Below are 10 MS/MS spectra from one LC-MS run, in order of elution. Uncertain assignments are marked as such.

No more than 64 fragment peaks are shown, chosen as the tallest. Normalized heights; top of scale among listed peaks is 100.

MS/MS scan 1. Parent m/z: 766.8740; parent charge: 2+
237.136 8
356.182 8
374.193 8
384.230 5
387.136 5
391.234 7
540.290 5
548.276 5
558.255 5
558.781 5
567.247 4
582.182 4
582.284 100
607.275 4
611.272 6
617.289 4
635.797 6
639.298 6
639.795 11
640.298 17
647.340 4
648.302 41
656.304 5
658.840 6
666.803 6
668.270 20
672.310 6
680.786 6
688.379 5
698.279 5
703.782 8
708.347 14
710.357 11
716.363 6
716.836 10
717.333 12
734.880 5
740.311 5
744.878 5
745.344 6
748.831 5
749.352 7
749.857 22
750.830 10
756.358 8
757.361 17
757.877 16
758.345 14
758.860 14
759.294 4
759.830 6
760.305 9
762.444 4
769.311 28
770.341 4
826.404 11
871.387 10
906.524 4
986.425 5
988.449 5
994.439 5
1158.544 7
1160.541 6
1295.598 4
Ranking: unknown
Part of the spectrum fits: VHHTFEGDAFFPK, charge 2, m/z 766.37; its peaks: b2 237.136, b3 374.193, y3 391.234, b9 994.439, y10 1158.544, y11 1295.598

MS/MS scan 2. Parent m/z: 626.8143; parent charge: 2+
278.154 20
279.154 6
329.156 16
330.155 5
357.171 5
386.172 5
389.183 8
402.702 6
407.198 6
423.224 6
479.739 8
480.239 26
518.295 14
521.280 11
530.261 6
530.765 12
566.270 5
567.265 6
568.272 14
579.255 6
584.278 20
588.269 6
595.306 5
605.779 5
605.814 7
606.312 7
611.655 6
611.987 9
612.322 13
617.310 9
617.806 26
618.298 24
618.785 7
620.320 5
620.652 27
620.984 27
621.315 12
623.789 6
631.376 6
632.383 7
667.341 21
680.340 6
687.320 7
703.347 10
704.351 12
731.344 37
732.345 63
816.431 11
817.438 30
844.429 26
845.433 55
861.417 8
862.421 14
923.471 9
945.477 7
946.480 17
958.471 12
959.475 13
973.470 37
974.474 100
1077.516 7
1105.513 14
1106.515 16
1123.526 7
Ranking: unassigned
Part of the spectrum fits: RGDGPTFLEMK, charge 2, m/z 625.81; its peaks: y2 278.154, b3 329.156, y3 407.198, b6 584.278, b7 731.344, b8 844.429, b9 973.470

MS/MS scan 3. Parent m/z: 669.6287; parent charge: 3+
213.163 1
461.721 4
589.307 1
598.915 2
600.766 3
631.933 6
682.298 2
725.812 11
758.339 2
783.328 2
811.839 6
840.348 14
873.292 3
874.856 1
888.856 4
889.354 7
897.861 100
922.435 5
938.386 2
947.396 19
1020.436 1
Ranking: no reliable match

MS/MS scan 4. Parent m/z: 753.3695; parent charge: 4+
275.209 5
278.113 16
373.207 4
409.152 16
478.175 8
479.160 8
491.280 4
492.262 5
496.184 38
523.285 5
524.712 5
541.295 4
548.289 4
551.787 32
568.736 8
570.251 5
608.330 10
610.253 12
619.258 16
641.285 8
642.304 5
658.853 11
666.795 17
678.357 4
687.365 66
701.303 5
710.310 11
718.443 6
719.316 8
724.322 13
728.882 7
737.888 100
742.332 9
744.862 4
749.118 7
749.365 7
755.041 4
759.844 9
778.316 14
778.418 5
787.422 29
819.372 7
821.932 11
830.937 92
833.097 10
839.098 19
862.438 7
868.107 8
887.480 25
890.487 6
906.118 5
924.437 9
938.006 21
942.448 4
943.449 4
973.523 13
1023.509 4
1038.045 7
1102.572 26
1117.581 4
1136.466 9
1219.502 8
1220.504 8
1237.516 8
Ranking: no confident match
Part of the spectrum fits: YNMSPGQGTEATISVTGTLPNGDKVTDKK, charge 4, m/z 753.12; its peaks: y2 275.209, b2 278.113, b3 409.152, y4 491.280, b4 496.184, y6 718.443, b7 778.316, b11 1136.466, b12 1237.516

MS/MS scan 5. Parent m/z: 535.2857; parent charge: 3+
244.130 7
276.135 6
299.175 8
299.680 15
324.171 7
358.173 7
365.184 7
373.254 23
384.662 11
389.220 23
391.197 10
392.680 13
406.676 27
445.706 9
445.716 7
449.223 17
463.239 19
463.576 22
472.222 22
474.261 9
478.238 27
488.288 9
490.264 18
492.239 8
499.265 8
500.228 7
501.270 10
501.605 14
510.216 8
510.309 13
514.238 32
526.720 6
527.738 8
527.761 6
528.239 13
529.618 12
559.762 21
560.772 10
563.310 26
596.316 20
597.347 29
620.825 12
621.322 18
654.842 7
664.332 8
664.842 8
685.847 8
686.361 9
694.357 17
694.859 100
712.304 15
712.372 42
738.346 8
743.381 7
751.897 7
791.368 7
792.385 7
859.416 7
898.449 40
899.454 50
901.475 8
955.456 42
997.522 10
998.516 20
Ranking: no reliable match
Part of the spectrum fits: TLFDKVWDSHVVR, charge 3, m/z 534.62; its peaks: y3 373.254, y5 597.347, y6 712.372, y7 898.449, y8 997.522

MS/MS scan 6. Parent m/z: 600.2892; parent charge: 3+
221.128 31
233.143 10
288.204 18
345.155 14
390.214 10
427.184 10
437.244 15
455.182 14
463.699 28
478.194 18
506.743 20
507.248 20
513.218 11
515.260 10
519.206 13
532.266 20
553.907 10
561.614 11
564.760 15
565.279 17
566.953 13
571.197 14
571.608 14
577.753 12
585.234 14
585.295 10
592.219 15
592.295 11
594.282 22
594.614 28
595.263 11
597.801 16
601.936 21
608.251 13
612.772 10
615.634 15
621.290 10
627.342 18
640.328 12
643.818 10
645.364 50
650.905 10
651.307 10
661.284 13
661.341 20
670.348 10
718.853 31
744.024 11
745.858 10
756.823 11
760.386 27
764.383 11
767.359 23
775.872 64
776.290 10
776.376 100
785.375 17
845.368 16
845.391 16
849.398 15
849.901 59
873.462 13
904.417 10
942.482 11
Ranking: no reliable match

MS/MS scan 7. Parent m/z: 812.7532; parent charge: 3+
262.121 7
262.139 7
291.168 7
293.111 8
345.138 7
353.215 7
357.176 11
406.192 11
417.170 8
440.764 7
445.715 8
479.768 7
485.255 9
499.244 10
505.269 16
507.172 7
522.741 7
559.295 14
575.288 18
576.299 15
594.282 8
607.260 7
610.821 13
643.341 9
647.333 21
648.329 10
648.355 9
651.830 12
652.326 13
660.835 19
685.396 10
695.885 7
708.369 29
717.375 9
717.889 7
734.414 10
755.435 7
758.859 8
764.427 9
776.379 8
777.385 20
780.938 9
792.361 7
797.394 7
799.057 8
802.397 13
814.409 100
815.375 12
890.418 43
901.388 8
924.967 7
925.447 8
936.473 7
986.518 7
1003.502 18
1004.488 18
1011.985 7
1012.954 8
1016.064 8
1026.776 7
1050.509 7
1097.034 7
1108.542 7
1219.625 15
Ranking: not identified

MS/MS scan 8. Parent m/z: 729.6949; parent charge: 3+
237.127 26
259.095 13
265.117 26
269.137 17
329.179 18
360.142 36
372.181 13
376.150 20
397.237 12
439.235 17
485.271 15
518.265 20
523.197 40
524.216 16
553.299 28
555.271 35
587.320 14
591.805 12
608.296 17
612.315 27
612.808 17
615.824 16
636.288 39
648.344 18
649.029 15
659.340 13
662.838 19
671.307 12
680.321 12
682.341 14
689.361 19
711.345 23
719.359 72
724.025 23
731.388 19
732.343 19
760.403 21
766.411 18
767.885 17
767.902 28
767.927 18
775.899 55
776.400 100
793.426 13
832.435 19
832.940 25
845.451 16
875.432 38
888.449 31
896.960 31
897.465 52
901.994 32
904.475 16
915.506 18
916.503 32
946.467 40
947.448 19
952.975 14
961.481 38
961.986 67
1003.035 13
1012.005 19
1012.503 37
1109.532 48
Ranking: unknown

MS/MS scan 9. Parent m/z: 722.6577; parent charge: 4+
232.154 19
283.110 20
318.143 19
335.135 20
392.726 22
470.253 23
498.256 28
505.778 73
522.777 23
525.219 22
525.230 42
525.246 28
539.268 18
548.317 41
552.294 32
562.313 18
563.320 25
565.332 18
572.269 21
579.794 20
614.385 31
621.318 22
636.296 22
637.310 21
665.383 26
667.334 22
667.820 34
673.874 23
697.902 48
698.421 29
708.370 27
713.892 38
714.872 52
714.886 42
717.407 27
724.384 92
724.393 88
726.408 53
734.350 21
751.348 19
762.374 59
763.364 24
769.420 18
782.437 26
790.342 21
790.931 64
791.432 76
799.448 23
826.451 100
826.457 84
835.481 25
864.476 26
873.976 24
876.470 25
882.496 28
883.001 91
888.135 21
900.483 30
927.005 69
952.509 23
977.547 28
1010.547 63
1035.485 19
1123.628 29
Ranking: none found

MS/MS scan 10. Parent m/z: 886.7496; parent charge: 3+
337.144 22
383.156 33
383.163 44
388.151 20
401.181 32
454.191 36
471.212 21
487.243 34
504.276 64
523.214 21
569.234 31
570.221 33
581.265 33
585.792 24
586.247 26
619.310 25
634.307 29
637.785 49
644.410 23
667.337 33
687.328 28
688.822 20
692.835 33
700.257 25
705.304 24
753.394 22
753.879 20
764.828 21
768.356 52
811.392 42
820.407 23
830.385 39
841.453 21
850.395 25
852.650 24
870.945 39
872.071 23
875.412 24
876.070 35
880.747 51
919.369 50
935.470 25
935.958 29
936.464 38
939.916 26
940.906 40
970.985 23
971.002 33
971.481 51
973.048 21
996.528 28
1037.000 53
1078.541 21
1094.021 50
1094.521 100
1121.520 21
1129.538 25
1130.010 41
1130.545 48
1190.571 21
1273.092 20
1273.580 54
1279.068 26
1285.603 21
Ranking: unassigned

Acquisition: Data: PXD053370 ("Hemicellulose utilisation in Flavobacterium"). Sample: Flavobacterium sp. F52. Experimental condition: strain: DSM2064 (UW101); material: whole cells; medium: minimal A medium with xyloglucan. The protein sample was treated with trypsin for digestion. Which instrument? Orbitrap Fusion.